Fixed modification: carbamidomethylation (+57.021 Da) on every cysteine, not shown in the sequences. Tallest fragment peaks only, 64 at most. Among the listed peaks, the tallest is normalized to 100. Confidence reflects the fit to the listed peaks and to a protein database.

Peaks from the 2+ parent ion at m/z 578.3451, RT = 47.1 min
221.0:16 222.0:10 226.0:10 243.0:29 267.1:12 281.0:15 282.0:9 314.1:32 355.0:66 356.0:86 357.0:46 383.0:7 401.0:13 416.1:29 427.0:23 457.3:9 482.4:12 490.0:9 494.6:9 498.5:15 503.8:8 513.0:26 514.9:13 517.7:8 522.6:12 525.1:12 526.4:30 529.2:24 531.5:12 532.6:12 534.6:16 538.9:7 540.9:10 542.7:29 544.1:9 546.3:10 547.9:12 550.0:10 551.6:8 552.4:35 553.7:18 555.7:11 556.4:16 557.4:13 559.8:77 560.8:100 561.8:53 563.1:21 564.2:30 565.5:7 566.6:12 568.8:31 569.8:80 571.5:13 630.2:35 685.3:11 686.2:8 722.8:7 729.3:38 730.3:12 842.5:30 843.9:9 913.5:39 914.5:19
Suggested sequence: NQALVVDKLR
Match confidence: 99%
Modified residues: none; Molecular formula: C50H90N16O15; Calculated monoisotopic mass: 1154.6772 Da; Precursor mass error: -1.3 ppm; Intensity explained: 23%; Backbone bonds with an ion: 5 of 9; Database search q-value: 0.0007; Measured neutral mass: 1154.676 Da; Stretches of unproven order: N1-Q2, V6-D7, K8-R10
Assignments:
221.0 16 ?
222.0 10 ?
226.0 10 b2-NH3+
243.0 29 b2+
267.1 12 ?
281.0 15 ?
282.0 9 ?
314.1 32 b3+
355.0 66 ?
356.0 86 ?
357.0 46 ?
383.0 7 ?
401.0 13 ?
416.1 29 y3+
427.0 23 b4+
457.3 9 y8++
482.4 12 ?
490.0 9 ?
494.6 9 ?
498.5 15 ?
503.8 8 ?
513.0 26 ?
514.9 13 ?
517.7 8 ?
522.6 12 ?
525.1 12 ?
526.4 30 b5+
529.2 24 ?
531.5 12 ?
532.6 12 ?
534.6 16 ?
538.9 7 ?
540.9 10 ?
542.7 29 ?
544.1 9 ?
546.3 10 ?
547.9 12 ?
550.0 10 ?
551.6 8 ?
552.4 35 ?
553.7 18 ?
555.7 11 ?
556.4 16 ?
557.4 13 ?
559.8 77 ?
560.8 100 ?
561.8 53 ?
563.1 21 ?
564.2 30 ?
565.5 7 ?
566.6 12 ?
568.8 31 ?
569.8 80 ?
571.5 13 ?
630.2 35 y5+
685.3 11 ?
686.2 8 ?
722.8 7 ?
729.3 38 y6+
730.3 12 y6+ isotope
842.5 30 y7+
843.9 9 ?
913.5 39 y8+
914.5 19 y8+ isotope

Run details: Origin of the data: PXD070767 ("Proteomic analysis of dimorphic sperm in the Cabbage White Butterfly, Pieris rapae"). Sample: Pieris rapae rapae. Sample conditions: health: wild-caught adult male. The digesting enzyme was trypsin. Instrument = Orbitrap Fusion Lumos; fragmentation = CID. Fragment m/z values are accurate only to about 0.5.